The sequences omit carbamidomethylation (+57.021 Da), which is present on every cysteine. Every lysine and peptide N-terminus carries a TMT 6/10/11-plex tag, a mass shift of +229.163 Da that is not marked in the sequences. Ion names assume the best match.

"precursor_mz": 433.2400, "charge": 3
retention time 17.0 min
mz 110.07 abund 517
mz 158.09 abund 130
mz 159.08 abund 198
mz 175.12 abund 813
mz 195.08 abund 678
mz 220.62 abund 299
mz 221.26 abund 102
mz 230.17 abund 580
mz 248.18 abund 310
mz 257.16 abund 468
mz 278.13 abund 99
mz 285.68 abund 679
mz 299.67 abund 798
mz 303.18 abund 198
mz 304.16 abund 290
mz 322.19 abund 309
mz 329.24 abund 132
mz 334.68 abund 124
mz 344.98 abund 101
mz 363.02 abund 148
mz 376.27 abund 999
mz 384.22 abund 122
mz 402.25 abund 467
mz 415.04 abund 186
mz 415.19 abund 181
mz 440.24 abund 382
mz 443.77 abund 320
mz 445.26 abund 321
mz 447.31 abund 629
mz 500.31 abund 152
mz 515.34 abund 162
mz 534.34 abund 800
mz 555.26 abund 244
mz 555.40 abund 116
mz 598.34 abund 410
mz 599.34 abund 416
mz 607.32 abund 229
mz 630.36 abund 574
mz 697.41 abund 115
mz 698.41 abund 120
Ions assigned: 110.07 [immonium H]; 158.09 [y1-NH3]; 175.12 [y1]; 220.62 [y3^2]; 230.17 [whole tag]; 278.13 [y4^2]; 303.18 [y2]; 334.68 [y5^2]; 402.25 [b2]; 440.24 [y3]; 515.34 [b3]; 555.26 [y4]; 630.36 [b4]
Ranking:
- TAIDLDHQR: 0.99
PTMs: only the fixed ones
Chemical formula: C52[13C]4H93N16[15N]O18
Share of listed intensity explained: 33%
Cleavages seen: 7 of 8
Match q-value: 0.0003
Protein's organism: Oceanidesulfovibrio marinus
Cleavage: one end was not made by the enzyme
Residues the ladder does not order: T1-A2

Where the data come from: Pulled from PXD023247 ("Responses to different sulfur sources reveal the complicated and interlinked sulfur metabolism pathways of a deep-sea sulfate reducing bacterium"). The origin of the sample is Oceanidesulfovibrio marinus. The sample: run type: fraction series; strain: CS1; material: cells. The digest was prepared with trypsin. Fragment spectra were generated by HCD and measured on Q Exactive Plus.